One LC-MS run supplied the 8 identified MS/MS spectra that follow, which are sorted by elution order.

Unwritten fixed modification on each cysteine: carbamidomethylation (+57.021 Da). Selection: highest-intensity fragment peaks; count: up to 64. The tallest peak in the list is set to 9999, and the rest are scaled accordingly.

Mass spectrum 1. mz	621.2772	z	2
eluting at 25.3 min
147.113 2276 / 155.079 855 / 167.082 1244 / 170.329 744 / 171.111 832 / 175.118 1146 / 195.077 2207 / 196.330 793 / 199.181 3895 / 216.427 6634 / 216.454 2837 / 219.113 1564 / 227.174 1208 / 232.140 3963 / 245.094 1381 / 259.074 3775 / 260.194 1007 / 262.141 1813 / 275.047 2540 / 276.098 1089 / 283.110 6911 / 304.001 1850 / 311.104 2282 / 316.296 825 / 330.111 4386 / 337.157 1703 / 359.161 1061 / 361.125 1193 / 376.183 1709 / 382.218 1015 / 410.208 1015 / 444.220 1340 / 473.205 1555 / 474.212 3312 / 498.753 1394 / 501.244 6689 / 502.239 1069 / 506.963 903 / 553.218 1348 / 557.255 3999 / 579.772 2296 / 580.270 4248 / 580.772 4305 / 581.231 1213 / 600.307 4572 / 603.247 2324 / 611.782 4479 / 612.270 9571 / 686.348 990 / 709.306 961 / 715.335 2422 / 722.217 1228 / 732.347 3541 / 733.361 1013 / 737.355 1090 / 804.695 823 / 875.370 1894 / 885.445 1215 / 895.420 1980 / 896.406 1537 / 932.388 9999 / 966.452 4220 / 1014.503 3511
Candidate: QM[+15.9949]AYENLNDK 99%
Fragment ions: 147.11 y1, 259.07 b2-NH3, 262.14 y2, 276.10 b2, 330.11 b3-NH3, 359.16 y3-NH3, 376.18 y3, 557.26 y9^2+, 612.27 precursor-H2O^2+, 715.34 y6-NH3, 732.35 y6, 895.42 y7, 966.45 y8
Further peaks fit a co-eluting peptide: M[+15.9949]YGCDVGPDGR/2 at m/z 621.75, with 175.12 y1, 232.14 y2, 311.10 b2, 444.22 y4, 501.24 y5, 600.31 y6, 875.37 y8, 932.39 y9

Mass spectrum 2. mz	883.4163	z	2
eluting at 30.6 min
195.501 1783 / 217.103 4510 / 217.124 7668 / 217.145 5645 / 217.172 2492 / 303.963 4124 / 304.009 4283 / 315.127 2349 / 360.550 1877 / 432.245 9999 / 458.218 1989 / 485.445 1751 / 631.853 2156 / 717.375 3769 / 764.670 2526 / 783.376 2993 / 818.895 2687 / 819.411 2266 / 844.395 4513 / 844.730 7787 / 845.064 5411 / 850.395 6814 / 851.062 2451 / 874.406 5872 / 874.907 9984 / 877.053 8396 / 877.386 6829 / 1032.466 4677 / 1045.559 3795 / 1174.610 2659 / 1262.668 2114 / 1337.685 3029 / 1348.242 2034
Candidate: EANNYEEELNKPTSK 99%
Fragment ions: 315.13 b3, 432.25 y4, 783.38 y13^2+, 818.90 y14^2+, 874.41 precursor-H2O^2+, 874.91 precursor-NH3^2+, 1045.56 y9, 1174.61 y10, 1337.69 y11

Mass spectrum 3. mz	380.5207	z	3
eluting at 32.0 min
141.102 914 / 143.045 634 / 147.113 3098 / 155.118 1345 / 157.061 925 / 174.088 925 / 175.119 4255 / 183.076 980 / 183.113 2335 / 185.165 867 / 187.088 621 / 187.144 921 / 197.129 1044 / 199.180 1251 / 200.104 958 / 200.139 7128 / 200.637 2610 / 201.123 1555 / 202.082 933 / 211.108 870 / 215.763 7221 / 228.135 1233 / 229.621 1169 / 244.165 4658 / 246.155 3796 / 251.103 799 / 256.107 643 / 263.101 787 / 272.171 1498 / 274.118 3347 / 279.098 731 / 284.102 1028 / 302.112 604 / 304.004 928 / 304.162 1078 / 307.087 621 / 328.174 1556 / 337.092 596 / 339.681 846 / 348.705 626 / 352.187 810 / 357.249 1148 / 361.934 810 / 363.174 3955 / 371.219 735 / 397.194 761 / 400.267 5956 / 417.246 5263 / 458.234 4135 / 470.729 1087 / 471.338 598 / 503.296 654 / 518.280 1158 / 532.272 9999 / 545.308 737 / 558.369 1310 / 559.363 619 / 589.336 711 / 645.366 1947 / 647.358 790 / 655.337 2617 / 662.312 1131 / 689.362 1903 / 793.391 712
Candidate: AQFDYDPRK 90%
Fragment ions: 147.11 y1, 183.08 b2-NH3, 200.10 b2, 200.64 y3^2+, 339.68 y5^2+, 397.19 y6^2+, 400.27 y3, 470.73 y7^2+, 793.39 y6

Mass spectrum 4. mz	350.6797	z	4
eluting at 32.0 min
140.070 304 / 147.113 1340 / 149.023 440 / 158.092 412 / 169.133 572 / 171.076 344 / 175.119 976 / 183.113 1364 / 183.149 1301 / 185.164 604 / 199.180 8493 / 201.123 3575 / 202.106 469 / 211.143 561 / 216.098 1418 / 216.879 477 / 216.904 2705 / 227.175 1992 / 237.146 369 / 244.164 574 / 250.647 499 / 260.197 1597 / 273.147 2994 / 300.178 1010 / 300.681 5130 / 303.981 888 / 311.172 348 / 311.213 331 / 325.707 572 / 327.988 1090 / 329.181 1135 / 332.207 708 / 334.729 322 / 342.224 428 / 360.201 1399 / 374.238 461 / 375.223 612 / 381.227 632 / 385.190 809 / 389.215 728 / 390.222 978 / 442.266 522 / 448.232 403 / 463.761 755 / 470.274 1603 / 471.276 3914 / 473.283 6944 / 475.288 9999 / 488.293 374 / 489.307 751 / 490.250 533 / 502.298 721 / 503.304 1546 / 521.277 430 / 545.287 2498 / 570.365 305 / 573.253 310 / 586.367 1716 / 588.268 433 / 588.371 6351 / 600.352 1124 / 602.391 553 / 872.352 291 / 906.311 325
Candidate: EQTDFEHRIPK 90%
Fragment ions: 147.11 y1, 244.16 y2, 325.71 y5^2+, 381.23 y6-H2O^2+, 390.22 y6^2+, 463.76 y7^2+, 521.28 y8^2+

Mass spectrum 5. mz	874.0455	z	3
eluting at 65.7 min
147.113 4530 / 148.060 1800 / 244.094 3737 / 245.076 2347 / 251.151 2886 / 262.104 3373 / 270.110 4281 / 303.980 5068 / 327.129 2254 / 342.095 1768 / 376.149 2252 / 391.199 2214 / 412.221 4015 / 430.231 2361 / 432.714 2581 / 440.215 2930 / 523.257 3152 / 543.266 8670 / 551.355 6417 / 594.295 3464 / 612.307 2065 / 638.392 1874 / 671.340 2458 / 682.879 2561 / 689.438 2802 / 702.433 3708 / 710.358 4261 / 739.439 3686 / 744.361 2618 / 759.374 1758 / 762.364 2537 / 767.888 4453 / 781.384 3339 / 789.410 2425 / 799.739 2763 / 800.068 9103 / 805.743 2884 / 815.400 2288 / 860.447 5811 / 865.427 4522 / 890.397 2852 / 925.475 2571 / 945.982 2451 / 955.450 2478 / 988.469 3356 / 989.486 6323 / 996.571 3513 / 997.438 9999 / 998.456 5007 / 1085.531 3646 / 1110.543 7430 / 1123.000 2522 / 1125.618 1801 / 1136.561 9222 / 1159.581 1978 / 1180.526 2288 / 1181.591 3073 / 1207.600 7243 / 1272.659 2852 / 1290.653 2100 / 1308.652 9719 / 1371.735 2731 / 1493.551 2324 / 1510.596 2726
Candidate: HLGDSSLATDLPSAKDDFEEDDNE 90%
Fragment ions: 148.06 y1, 244.09 y2-H2O, 245.08 y2-NH3, 251.15 b2, 262.10 y2, 391.20 b8^2+, 432.71 b9-H2O^2+, 710.36 b7, 781.38 b8, 1110.54 b11, 1207.60 b12, 1493.55 y13-NH3, 1510.60 y13
Further peaks fit a co-eluting peptide: GPDGLTAFEATDNQAIK/2 at m/z 874.43, with 147.11 y1, 270.11 b3, 327.13 b4, 440.22 b5, 759.37 b8, 789.41 y7, 860.45 y8, 1136.56 y10, 1308.65 y12

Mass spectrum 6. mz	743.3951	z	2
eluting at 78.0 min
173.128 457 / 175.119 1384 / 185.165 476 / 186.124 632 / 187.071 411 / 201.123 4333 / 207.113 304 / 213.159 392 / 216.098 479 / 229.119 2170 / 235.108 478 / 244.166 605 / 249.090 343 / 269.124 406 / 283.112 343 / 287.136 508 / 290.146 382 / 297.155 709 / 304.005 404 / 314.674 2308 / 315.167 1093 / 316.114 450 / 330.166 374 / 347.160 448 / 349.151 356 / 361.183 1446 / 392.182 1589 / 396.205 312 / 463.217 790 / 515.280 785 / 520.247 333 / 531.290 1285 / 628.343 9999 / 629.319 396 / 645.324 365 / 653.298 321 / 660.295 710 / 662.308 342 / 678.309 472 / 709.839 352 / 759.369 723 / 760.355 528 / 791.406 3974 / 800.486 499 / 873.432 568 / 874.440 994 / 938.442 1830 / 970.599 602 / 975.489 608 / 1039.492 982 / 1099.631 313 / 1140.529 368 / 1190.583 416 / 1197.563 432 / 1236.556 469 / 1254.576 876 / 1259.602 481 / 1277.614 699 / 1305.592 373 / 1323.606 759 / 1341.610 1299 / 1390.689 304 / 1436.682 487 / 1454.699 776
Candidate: DAEAEGLSAATLLPK 90%
Fragment ions: 187.07 b2, 244.17 y2, 316.11 b3, 800.49 y8, 970.60 y10, 1099.63 y11
Further peaks fit a co-eluting peptide: DLYANTVLSGGTTM[+15.9949]YPGIADR/3 at m/z 744.36, with 175.12 y1, 229.12 b2, 290.15 y2, 361.18 y3, 392.18 b3, 463.22 b4, 531.29 y5, 628.34 y6, 678.31 b6, 791.41 y7, 938.44 y8, 1039.49 y9, 1140.53 y10, 1197.56 y11, 1254.58 y12, 1341.61 y13, 1454.70 y14

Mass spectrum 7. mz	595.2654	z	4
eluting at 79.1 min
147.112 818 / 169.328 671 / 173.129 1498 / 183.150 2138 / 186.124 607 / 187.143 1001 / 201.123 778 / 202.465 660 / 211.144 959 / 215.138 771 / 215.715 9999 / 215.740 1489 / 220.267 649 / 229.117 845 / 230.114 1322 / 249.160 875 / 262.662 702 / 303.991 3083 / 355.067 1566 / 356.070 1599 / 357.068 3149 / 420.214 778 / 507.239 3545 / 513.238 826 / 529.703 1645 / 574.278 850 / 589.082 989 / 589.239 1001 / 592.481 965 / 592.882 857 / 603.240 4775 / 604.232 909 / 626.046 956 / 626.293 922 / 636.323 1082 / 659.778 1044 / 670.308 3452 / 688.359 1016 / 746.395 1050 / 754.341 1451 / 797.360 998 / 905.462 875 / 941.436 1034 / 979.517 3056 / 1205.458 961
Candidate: CHEHYTTEFLYNLYSSEGK 90%
Fragment ions: 147.11 y1, 186.12 y2-H2O, 420.21 y4, 507.24 y5, 529.70 b8^2+, 603.24 b9^2+, 659.78 b10^2+, 670.31 y6, 1205.46 b9

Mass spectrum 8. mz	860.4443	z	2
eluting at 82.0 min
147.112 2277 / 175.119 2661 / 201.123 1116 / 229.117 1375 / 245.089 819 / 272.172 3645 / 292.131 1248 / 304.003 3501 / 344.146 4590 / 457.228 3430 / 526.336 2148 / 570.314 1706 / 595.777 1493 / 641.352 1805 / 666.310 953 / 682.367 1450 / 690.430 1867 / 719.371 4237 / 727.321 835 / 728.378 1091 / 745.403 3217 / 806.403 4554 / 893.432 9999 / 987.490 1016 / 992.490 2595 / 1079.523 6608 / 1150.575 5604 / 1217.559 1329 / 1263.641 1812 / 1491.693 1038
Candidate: DLDLLASVSSPSSSVSR 99%
Fragment ions: 175.12 y1, 201.12 a2, 229.12 b2, 344.15 b3, 457.23 b4, 570.31 b5, 641.35 b6, 719.37 y7, 728.38 b7, 806.40 y8, 893.43 y9, 992.49 y10, 1079.52 y11, 1150.58 y12, 1263.64 y13

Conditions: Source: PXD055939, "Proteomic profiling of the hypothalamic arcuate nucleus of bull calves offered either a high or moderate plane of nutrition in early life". Source organism: Bos taurus. Digested with trypsin. The instrument in this experiment was Q Exactive HF; ions were fragmented by HCD.